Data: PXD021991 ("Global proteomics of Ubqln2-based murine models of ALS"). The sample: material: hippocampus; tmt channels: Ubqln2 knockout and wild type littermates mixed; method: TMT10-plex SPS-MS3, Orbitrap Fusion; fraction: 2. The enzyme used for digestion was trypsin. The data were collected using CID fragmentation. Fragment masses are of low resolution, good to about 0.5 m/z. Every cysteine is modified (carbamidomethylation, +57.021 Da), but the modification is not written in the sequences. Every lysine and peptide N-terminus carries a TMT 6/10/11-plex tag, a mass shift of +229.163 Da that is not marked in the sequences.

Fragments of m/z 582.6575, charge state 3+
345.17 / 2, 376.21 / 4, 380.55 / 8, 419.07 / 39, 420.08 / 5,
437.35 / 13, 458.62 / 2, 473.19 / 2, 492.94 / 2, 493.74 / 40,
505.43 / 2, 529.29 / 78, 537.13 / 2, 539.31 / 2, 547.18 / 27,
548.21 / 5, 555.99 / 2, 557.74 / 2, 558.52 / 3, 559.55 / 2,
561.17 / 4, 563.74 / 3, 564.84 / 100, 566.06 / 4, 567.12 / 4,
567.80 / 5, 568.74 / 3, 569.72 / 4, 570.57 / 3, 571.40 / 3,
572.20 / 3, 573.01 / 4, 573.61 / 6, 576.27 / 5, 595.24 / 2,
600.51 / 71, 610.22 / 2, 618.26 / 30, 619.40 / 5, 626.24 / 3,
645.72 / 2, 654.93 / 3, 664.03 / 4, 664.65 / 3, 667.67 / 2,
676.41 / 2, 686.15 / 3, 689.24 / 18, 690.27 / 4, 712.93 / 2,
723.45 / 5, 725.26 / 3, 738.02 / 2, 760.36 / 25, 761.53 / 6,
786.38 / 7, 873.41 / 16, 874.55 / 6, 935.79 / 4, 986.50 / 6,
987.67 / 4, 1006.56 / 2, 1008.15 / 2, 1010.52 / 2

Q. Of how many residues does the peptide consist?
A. 13 residues in total.

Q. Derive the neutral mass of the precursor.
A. 1744.951 Da, which is the difference m/z − 1.00728 multiplied by 3.

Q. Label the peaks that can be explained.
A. 419.07 (y3 +PFR), 547.18 (y4 +Q), 618.26 (y5 +A), 689.24 (y6 +A), 437.35 (y8 2+ +IA), 529.29 (b7 2+), 564.84 (b8 2+ +A), 600.51 (b9 2+ +A), 786.38 (b12 2+ +QPF), 493.74 (y9 2+ or b6 2+), 760.36 (y7 or b4), 873.41 (b5 or y8), 420.08 (y3 M+1), 548.21 (y4 M+1), 619.40 (y5 M+1), 690.27 (y6 M+1)

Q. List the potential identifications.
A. ICQELIAAAQPFR
Posterior probability: 99%

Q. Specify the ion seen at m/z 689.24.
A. The ion y6 accounts for m/z 689.24: the last 6 residues (AAQPFR), charge 1+.

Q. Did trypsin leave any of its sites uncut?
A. None.

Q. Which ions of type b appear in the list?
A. b7, b8, b9 and b12.